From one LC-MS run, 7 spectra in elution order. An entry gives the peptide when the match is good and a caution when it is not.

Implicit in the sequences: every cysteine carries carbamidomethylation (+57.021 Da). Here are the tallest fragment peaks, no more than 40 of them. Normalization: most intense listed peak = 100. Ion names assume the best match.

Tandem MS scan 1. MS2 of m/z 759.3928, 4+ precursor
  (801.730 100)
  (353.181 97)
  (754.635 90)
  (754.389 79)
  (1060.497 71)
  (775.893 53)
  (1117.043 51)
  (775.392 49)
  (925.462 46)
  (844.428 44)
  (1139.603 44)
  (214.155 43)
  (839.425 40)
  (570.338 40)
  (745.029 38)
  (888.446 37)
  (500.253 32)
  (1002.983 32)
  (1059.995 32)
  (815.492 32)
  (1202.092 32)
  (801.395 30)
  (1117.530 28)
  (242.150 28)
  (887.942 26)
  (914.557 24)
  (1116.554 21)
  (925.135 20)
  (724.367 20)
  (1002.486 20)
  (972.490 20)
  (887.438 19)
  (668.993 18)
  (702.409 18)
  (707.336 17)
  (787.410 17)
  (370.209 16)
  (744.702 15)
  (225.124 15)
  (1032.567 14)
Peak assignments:
787.410 → y(6)
844.428 → y(7) +G
972.490 → y(8) +Q
775.392 → y(13)²⁺
887.438 → y(15)²⁺ +SH
1002.486 → y(17)²⁺ +TE
1059.995 → y(18)²⁺ +D
744.702 → y(19)³⁺ +L
801.395 → y(21)³⁺ +GL
242.150 → b(2) +QL
370.209 → b(3) +Q
225.124 → b(2)-NH3
353.181 → b(3)-NH3
500.253 → b(4)-NH3
214.155 → a(2)
745.029 → y(19)³⁺+i
775.893 → y(13)²⁺+i
801.730 → y(21)³⁺+i
887.942 → y(15)²⁺+i
888.446 → y(15)²⁺+2i
1002.983 → y(17)²⁺+i
1060.497 → y(18)²⁺+i
Proposed sequence: QLQFLGLLDTESHPTLHEQGPEVTWR at M+3
Assignment confidence: 0.90
Mods: none
Matched intensity: 57%
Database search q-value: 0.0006
From protein: Saccharopine dehydrogenase (NAD(+), L-glutamate-forming) (PSYICH_LOCUS3870, A0A9P0CQT4)
Protein positions: 742-767
Measured neutral mass: 3033.542 Da (M+3 peak)

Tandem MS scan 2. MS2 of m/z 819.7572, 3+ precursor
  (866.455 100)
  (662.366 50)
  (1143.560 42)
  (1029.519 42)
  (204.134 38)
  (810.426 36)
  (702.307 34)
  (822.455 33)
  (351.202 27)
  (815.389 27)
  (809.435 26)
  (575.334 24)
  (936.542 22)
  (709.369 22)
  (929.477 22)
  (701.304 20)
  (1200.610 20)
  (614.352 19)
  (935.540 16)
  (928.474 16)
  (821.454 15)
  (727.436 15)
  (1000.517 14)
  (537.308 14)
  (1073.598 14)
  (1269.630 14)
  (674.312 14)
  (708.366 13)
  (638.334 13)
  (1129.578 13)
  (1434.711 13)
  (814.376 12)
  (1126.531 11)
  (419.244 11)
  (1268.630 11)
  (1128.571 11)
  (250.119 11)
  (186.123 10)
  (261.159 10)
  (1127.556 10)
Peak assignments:
419.244 → y(3) +MLR
575.334 → y(5) +GV
662.366 → y(6) +S
809.435 → y(7) +F
866.455 → y(8) +G
1029.519 → y(9) +Y
1143.560 → y(10) +N
614.352 → b(6)
727.436 → b(7) +I
1129.578 → b(11)
1200.610 → b(12) +A
1126.531 → y(10)-NH3
Proposed sequence: TKDIGVISAEDALNYGFSGVMLR at M+1
Assignment confidence: 0.99
Mods: none
Matched intensity: 42%
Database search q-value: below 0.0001
From protein: Complex I-49kD (PSYICH_LOCUS192, A0A9P0CHT5)
Protein positions: 274-296
Measured neutral mass: 2456.250 Da (M+1 peak)

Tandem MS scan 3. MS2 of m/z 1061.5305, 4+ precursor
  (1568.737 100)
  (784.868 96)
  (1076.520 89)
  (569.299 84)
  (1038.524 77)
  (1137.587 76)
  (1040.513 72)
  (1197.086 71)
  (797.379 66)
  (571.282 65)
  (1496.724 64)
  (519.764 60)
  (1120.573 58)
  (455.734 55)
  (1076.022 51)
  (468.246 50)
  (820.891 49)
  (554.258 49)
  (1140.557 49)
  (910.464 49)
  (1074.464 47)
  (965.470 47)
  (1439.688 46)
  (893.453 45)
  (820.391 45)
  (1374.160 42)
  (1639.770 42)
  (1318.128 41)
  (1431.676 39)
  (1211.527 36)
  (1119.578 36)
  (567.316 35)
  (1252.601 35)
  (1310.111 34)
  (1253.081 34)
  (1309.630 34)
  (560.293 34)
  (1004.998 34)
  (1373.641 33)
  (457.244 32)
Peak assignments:
1074.464 → y(9)
1211.527 → y(10) +H
1568.737 → y(13) +PLF
784.868 → y(13)²⁺
1639.770 → y(14) +A
820.391 → y(14)²⁺
1004.998 → y(17)²⁺ +QQL
1040.513 → y(18)²⁺ +A
1076.022 → y(19)²⁺ +A
1197.086 → y(21)²⁺ +NQ
1318.128 → y(23)²⁺ +NQ
1439.688 → y(25)²⁺ +DQ
457.244 → b(4)
571.282 → b(5) +N
797.379 → b(7) +PE
910.464 → b(8) +I
1038.524 → b(9) +Q
1137.587 → b(10) +V
1252.601 → y(22)-NH3²⁺
1309.630 → y(23)-NH3²⁺
1373.641 → y(24)-NH3²⁺
554.258 → b(5)-NH3
893.453 → b(8)-NH3
1119.578 → b(10)-H2O
1120.573 → b(10)-NH3
468.246 → int. PEIQ
567.316 → int. PEIQV
820.891 → y(14)²⁺+i
1076.520 → y(19)²⁺+i
Proposed sequence: QTVQNPEIQVILDQNQNQAAQQLAPLFHGFSCSFQNK at M+2
Assignment confidence: 0.90
Mods: only the fixed ones
Matched intensity: 74%
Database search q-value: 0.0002
From protein: PDZ and LIM domain protein Zasp (PSYICH_LOCUS8488, A0A9P0CZ39)
Protein positions: 771-807
Measured neutral mass: 4242.093 Da (M+2 peak)

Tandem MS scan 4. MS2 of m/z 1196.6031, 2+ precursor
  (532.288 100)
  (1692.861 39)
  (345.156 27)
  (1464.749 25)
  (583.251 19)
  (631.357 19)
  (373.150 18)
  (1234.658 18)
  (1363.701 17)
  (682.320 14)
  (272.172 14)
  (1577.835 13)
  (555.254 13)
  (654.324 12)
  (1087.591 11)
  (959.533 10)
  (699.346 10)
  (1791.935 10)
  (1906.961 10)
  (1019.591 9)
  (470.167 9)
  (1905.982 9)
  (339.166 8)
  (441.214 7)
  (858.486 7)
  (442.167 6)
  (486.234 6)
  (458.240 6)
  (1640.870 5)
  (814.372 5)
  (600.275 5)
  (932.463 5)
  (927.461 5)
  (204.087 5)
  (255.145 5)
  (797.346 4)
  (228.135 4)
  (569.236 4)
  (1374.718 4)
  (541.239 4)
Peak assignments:
932.463 → y(8)
Proposed sequence: HTLYIQ[+0.9840]FLSALGDPLGNFCPK
Assignment confidence: 0.50
Other contenders: HTLYIQFLSALGDPLGNFCPK at M+1 (confidence 0.05); other (confidence 0.45)
Either deamidation, or the instrument picked a heavier isotope.
Measured neutral mass: 2391.192 Da

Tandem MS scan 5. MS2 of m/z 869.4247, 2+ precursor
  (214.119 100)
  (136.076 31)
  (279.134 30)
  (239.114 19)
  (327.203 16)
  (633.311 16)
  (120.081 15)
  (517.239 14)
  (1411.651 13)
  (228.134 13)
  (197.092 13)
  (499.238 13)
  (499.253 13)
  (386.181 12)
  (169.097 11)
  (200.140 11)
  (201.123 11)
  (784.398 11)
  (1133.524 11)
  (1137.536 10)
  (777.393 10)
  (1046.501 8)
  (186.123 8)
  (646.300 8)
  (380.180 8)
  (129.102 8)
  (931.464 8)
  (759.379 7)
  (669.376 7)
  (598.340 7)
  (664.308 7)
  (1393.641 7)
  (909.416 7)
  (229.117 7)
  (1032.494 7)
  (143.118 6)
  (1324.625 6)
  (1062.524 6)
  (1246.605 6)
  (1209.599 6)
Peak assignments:
279.134 → y(2) +PY
380.180 → y(3) +T
517.239 → y(4) +H
664.308 → y(5) +F
777.393 → y(6) +L
1062.524 → y(9) +DAV
1209.599 → y(10) +F
1324.625 → y(11) +D
1411.651 → y(12) +S
214.119 → b(2) +VN
327.203 → b(3) +L
646.300 → y(5)-H2O
759.379 → y(6)-H2O
1393.641 → y(12)-H2O
197.092 → b(2)-NH3
186.123 → a(2)
200.140 → int. NL-CO
201.123 → int. LS
228.134 → int. NL
239.114 → int. HT
386.181 → int. FHT
120.081 → imm(F)
136.076 → imm(Y)
Proposed sequence: VNLSDFDAVLFHTPY
Assignment confidence: 0.99
Mods: none
Matched intensity: 71%
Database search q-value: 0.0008
From protein: Hydroxymethylglutaryl-CoA synthase (PSYICH_LOCUS77, A0A9P0G6E1)
Protein positions: 239-253
Measured neutral mass: 1736.835 Da

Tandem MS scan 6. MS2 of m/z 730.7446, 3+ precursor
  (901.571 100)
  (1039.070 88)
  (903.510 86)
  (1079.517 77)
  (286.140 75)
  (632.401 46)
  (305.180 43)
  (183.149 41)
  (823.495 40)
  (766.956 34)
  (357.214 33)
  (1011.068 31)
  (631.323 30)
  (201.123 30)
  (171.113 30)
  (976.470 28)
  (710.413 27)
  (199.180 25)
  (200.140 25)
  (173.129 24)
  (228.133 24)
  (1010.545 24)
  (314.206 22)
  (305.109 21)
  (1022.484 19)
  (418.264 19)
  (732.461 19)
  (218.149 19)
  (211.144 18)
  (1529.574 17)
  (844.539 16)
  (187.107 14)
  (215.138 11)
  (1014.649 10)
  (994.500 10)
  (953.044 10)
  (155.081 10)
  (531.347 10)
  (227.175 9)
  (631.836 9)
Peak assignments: nothing assigned
Proposed sequence: not identified
Measured neutral mass: 2189.212 Da

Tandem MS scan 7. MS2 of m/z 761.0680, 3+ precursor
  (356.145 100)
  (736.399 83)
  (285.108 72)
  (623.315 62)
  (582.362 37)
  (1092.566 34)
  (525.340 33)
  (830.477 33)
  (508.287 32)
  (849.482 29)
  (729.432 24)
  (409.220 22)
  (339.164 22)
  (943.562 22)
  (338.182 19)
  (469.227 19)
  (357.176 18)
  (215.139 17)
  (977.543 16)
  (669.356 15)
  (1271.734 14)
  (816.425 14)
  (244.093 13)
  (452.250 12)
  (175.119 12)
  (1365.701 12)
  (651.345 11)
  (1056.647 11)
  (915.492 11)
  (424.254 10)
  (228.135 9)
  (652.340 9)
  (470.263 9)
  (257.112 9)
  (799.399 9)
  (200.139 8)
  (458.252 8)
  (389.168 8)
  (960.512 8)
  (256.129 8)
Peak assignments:
175.119 → y(1) +R
338.182 → y(2) +Y
409.220 → y(3) +A
508.287 → y(4) +V
623.315 → y(5) +D
736.399 → y(6) +I
849.482 → y(7) +L
977.543 → y(8) +Q
1092.566 → y(9) +D
1365.701 → y(12) +SSV
357.176 → b(3) +EIN
470.263 → b(4) +I
669.356 → b(6) +QA
816.425 → b(7) +F
915.492 → b(8) +V
960.512 → y(8)-NH3
339.164 → b(3)-H2O
452.250 → b(4)-H2O
651.345 → b(6)-H2O
799.399 → b(7)-NH3
215.139 → a(2)
200.139 → int. IN-CO
228.135 → int. IN
244.093 → int. DQ
389.168 → int. SSVD
Proposed sequence: EINIQAFVSSVDQLIDVAYR at M+1
Assignment confidence: 0.99
Mods: none
Matched intensity: 55%
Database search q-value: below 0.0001
From protein: Vitellogenin (PSYICH_LOCUS4159, A0A9P0GA57)
Protein positions: 817-836
Measured neutral mass: 2280.182 Da (M+1 peak)

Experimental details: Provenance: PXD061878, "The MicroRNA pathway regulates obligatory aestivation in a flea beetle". The sample derives from Psylliodes chrysocephalus. Sample details: material: whole body, adult females (pool of 4). Proteolysis: trypsin. For these measurements the instrument was Q Exactive and fragmentation was done by HCD.